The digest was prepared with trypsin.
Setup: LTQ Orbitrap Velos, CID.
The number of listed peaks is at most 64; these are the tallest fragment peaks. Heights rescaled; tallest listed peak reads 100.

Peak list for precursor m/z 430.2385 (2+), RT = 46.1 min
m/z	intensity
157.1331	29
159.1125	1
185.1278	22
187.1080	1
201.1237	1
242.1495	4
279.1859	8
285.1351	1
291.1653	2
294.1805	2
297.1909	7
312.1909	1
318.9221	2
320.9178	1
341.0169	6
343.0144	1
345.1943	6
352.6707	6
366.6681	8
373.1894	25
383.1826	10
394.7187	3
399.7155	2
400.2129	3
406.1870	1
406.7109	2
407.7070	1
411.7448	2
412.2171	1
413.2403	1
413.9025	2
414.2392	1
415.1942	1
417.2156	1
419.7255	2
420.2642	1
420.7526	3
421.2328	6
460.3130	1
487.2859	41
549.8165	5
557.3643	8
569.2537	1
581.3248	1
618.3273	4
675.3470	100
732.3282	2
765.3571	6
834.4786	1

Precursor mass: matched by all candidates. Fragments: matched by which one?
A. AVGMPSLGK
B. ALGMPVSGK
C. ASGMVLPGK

The peptide is ALGMPVSGK (B).

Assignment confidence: firm, 99%
Peak assignments: a2 at 157.13, b2 at 185.13, y2-NH3 at 187.11, b3 at 242.15, y3 at 291.17, a4 at 345.19, b4 at 373.19, y8 2+ at 394.72, precursor-H2O 2+ at 421.23, y5 at 487.29, y6 at 618.33, y7 at 675.35